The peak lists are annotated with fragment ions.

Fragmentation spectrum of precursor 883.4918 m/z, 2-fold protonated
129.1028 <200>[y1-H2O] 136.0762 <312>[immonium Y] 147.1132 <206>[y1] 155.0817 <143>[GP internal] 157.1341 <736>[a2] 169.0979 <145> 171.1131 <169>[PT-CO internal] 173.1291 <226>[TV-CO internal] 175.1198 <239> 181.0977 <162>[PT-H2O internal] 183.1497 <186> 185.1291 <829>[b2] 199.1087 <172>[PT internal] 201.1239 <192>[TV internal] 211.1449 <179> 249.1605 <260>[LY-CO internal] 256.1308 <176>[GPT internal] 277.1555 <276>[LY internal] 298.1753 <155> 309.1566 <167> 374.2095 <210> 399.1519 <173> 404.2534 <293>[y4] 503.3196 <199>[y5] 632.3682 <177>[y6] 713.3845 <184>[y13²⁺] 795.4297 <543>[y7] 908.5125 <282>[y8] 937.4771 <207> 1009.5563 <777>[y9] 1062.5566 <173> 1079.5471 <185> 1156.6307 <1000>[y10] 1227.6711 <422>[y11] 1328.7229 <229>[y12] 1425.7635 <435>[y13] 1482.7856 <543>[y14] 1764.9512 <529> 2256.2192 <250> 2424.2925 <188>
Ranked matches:
* AIVGPTAFTLYEVGTVK, 0.99
PTMs: none | Chemical formula: C83H132N18O24 | Matched intensity: 75% | Bond coverage: 13 of 16 | Taxon: Streptomyces rimosus

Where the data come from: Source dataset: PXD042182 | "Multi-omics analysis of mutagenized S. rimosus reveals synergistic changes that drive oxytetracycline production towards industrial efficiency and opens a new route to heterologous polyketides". organism=Streptomyces rimosus subsp. rimosus. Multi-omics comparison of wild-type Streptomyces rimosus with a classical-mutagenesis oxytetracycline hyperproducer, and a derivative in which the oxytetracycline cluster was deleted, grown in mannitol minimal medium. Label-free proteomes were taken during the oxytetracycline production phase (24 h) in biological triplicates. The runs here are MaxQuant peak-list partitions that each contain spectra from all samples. Experimental condition: material: cells. Digested with trypsin. Mass spectrometer used: Q Exactive HF. Fragment peaks have been charge-reduced to 1+ wherever their charge could be determined.